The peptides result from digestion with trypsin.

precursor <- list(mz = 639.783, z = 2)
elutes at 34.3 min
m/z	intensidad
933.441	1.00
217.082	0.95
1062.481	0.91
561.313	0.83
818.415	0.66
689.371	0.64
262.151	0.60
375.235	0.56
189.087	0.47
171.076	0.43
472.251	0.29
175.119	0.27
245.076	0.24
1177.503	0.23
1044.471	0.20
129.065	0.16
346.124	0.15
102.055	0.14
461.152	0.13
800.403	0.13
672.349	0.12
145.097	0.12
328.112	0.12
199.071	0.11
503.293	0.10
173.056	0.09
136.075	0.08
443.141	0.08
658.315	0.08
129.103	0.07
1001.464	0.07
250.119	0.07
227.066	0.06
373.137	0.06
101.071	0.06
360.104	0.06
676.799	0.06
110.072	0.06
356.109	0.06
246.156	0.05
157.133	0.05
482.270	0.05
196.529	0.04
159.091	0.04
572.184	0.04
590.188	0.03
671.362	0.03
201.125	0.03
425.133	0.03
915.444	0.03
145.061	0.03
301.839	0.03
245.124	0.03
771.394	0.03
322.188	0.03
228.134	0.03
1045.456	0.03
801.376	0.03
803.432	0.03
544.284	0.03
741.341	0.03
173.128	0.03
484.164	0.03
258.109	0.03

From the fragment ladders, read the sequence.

Converting the precursor at m/z 639.783 (2+) to neutral mass gives 1277.551 Da.

We read the y series from the C-terminus, starting from water plus a proton (19.018):
y1 175.119: +156.101 = R
y2 262.151: +87.032 = S
y3 375.235: +113.084 = L/I
y4 561.313: +186.078 = W
y5 689.371: +128.058 = Q
y6 818.415: +129.044 = E
y7 933.441: +115.026 = D
y8 1062.481: +129.040 = E
y9 1177.503: +115.022 = D
From: last y ion; to: whole peptide (MH+); difference: 101.06 = T

b fragments, read from the N-terminus, starting with one proton (1.007):
b2 217.082: +216.075 = a gap that fits D + T, or E + S (order open)
b3 346.124: +129.042 = E
b4 461.152: +115.028 = D
b5 590.188: +129.036 = E

The matched peptide reads TDEDEQWLSR and has a calculated mass of 1277.552 Da. The steps do not tell L from I, so the letters chosen there are not shown by the ladders.

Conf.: almost certain, 99%
Matched peaks: 175.119 y1 +R, 262.151 y2 +S, 375.235 y3 +L, 561.313 y4 +W, 689.371 y5 +Q, 818.415 y6 +E, 933.441 y7 +D, 1062.481 y8 +E, 1177.503 y9 +D, 217.082 b2 +TD, 346.124 b3 +E, 461.152 b4 +D, 590.188 b5 +E, 245.124 y2-NH3, 544.284 y4-NH3, 671.362 y5-H2O, 672.349 y5-NH3, 800.403 y6-H2O, 1044.471 y8-H2O, 1045.456 y8-NH3, 199.071 b2-H2O, 328.112 b3-H2O, 443.141 b4-H2O, 572.184 b5-H2O, 189.087 a2, 173.128 int(LS-CO), 201.125 int(LS), 227.066 int(DE-H2O), 245.076 int(DE), 258.109 int(EQ), 360.104 int(DED), 373.137 int(DEQ), 101.071 immonium Q, 102.055 immonium E, 159.091 immonium W